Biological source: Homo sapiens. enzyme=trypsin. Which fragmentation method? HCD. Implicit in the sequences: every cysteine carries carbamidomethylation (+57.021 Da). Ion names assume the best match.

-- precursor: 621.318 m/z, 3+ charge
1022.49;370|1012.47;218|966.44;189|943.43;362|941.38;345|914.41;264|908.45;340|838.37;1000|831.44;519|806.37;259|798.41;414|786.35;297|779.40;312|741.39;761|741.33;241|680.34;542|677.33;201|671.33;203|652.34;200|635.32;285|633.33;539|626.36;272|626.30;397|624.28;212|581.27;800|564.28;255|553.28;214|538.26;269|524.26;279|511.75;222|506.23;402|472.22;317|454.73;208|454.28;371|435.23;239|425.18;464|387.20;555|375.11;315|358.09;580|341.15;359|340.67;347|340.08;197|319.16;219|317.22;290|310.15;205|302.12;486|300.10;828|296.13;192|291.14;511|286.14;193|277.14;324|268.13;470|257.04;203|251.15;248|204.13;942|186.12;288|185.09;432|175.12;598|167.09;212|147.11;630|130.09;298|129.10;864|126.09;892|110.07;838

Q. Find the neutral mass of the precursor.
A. Using (m/z − 1.00728) × 3, the mass is 1860.932 Da.

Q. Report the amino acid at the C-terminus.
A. Lysine, symbol K.

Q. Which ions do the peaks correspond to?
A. 110.07 immonium H, 129.10 y1-H2O, 130.09 y1-NH3, 147.11 y1, 186.12 y2-H2O, 204.13 y2, 268.13 b2-H2O, 286.14 b2, 291.14 b5²⁺, 296.13 int. GTH, 310.15 int. ATH, 317.22 y3, 340.67 b6²⁺, 425.18 int. DATH, 454.28 y4, 454.73 b8²⁺, 511.75 b9²⁺, 553.28 a5, 581.27 b5, 626.36 y6, 652.34 a6, 680.34 b6, 741.39 y7, 779.40 b7, 908.45 b8, 1022.49 b9

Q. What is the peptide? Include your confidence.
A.
  [+42.0106]-KDGTHVVENVDATHIGK: 99%

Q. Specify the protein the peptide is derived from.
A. Coagulation factor XIII A chain (F13A1, P00488), residues 447 to 463.

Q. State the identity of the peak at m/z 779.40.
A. At m/z 779.40: b7, corresponding to the first 7 residues (KDGTHVV), charge 1+.